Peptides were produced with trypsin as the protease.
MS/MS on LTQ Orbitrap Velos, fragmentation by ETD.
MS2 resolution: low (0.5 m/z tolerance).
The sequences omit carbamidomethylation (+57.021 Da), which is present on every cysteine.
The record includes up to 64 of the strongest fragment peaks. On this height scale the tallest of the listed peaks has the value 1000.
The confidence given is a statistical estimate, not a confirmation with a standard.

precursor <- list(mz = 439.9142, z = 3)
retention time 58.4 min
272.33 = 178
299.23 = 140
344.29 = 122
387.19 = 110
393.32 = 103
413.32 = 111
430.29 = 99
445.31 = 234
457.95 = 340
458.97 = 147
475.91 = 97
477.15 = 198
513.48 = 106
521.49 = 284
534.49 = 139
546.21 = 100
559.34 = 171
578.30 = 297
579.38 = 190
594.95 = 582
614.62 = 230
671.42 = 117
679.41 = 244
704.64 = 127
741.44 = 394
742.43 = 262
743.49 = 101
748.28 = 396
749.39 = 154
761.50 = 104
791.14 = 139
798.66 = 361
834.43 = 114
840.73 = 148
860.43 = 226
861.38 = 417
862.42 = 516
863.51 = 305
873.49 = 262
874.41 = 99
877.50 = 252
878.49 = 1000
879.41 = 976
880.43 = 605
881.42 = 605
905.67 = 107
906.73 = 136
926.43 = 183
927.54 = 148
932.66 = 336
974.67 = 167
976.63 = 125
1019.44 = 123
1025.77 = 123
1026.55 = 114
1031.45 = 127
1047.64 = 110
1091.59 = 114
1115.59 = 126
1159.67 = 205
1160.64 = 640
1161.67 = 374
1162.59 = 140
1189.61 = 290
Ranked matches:
- IYVQGTRPDIR (confidence 0.99)
Calculated mass: 1316.7201 Da
Precursor mass error: +0.5 ppm
Bond coverage: 9 of 10
Measured neutral mass: 1316.721 Da
Order not shown by the fragments: R7-P8
Ion assignments:
  272.33 z2
  387.19 z3
  393.32 c3
  513.48 z9++
  521.49 c4 or y9++
  578.30 c5
  594.95 z10++
  679.41 c6
  741.44 z6
  798.66 z7
  926.43 z8
  932.66 c8
  1025.77 z9
  1047.64 c9
  1160.64 c10